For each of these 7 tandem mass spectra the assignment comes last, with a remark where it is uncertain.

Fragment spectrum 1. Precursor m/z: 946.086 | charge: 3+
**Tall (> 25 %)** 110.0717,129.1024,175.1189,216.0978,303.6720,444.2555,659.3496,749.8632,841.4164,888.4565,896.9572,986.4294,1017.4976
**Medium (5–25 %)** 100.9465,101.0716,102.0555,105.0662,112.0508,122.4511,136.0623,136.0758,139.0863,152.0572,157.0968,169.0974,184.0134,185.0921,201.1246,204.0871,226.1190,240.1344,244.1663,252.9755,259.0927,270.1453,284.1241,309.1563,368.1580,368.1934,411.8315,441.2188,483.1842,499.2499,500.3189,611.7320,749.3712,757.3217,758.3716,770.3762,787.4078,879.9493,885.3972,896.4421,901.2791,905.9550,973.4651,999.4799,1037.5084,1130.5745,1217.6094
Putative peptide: unknown

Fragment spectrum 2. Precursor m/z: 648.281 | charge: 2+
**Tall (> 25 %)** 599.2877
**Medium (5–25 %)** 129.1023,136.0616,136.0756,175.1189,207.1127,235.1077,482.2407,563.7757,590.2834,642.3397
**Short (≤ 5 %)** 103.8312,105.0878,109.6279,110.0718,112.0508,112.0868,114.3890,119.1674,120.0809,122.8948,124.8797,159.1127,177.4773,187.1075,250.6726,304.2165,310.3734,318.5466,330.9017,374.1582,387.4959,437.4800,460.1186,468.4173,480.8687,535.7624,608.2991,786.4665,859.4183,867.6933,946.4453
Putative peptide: unidentified

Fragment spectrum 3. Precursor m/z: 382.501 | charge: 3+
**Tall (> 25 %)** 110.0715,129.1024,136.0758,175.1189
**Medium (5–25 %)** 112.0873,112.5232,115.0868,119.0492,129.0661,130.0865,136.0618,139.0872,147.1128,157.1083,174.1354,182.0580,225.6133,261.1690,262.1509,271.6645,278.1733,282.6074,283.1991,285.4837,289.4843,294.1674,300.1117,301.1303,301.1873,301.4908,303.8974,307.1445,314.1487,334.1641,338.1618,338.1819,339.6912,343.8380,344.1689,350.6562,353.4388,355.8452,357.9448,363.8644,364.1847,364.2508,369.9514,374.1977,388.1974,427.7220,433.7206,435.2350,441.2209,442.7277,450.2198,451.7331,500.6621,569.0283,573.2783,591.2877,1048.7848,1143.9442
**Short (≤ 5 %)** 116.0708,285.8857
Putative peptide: YHRSS[+79.9663]PYR
Conf.: 0.80
Close rivals: YHRS[+79.9663]SPYR (prob. 0.20)
The doubt is over which residue is modified.
From protein: Histone-lysine N-methyltransferase SETD2 (SETD2, Q9BYW2)
Annotated peaks for the leading candidate:
136.0758,Y immonium
175.1189,y1
110.0715,H immonium
435.2350,y3
112.0873,R-NH3 immonium
442.7277,y7-H3PO4++
307.1445,b5-H3PO4++
374.1977,y6-H3PO4++
301.1303,b2
338.1819,y2
157.1083,y1-H2O
591.2877,y5-H3PO4

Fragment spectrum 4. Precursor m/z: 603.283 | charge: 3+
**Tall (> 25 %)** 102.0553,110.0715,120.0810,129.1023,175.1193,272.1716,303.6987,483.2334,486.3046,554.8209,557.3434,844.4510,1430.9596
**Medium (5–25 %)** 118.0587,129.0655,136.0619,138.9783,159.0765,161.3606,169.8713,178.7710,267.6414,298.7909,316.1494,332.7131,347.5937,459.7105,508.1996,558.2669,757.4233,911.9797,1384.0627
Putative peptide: not identified

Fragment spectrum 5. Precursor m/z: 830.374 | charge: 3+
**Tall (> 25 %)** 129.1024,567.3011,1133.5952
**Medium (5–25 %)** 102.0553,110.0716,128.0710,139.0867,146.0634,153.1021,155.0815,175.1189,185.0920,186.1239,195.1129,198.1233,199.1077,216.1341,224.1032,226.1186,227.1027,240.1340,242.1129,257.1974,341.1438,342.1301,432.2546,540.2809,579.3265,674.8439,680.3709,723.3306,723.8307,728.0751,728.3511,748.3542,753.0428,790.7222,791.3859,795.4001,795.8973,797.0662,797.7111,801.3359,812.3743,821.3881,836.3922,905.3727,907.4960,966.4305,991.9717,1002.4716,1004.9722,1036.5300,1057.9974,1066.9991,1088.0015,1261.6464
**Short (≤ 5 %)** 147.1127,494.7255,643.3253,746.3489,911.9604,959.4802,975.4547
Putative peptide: no reliable match

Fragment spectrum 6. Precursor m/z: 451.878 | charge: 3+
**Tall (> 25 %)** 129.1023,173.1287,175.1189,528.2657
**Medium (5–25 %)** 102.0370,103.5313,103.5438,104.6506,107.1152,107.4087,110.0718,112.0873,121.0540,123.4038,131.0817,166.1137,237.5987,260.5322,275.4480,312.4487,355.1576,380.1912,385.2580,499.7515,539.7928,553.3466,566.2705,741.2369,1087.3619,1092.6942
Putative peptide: unknown

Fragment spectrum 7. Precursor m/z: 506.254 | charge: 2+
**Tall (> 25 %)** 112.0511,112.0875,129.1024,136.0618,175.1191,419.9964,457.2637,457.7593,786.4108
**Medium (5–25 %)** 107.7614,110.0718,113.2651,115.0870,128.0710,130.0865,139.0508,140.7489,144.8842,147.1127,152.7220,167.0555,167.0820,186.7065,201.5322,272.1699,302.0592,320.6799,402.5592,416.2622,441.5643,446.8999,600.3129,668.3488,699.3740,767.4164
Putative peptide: unidentified

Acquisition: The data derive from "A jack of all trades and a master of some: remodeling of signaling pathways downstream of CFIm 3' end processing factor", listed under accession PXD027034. The sample comes from Homo sapiens. Recorded on Q Exactive HF.